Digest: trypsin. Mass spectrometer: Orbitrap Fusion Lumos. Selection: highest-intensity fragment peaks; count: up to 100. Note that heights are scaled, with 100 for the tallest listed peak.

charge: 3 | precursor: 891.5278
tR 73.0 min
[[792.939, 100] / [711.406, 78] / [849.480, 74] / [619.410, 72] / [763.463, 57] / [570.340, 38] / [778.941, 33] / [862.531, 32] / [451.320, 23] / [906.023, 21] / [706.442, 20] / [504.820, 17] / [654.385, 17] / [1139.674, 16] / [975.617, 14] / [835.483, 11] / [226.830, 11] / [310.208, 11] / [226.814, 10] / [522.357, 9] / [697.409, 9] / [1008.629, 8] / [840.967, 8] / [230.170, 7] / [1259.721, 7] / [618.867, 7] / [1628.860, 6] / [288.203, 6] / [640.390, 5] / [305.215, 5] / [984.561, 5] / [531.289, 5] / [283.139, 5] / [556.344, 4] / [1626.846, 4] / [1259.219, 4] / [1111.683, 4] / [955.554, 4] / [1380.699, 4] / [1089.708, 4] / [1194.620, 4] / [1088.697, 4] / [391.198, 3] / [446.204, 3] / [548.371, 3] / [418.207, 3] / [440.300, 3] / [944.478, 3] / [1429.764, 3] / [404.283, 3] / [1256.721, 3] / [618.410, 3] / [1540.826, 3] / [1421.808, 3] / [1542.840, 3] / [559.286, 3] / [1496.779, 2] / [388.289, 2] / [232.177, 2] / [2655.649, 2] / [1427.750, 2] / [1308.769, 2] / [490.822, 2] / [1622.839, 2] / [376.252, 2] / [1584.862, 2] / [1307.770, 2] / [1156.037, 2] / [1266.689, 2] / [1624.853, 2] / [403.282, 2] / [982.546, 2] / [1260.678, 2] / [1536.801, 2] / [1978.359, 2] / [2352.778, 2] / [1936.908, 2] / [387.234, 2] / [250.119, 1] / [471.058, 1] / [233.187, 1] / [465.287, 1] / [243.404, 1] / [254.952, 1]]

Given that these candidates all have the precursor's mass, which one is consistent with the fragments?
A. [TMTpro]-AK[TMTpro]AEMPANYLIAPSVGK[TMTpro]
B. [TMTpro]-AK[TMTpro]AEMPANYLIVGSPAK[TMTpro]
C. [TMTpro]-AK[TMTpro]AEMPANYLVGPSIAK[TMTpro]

Answer: B

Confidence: 0.99
Annotated peaks:
* 451.32 = y1
* 522.36 = y2
* 619.41 = y3
* 310.21 = y3++
* 706.44 = y4
* 763.46 = y5
* 862.53 = y6
* 975.62 = y7
* 1088.70 = y8
* 376.25 = b1
* 440.30 = b3++
* 1008.63 = b4
* 504.82 = b4++
* 1139.67 = b5
* 570.34 = b5++
* 618.87 = b6++
* 1307.77 = b7
* 654.39 = b7++
* 1421.81 = b8
* 711.41 = b8++
* 1584.86 = b9
* 792.94 = b9++
* 849.48 = b10++
* 906.02 = b11++
* 955.55 = b12++
* 840.97 = b10-NH3++
* 1111.68 = a5
* 283.14 = int(PAN)
* 391.20 = int(NYL)
* 446.20 = int(PANY)
* 559.29 = int(PANYL)
* 305.22 = cleaved tag
* 1089.71 = y8 13C
* 1308.77 = b7 13C
Probably mixed in: [TMTpro]-VWHILQGDQDLR, charge 2, m/z 892.49; its peaks: y2 288.20, y4 531.29, y8 944.48, y10 1194.62, y11 1380.70, b10 1496.78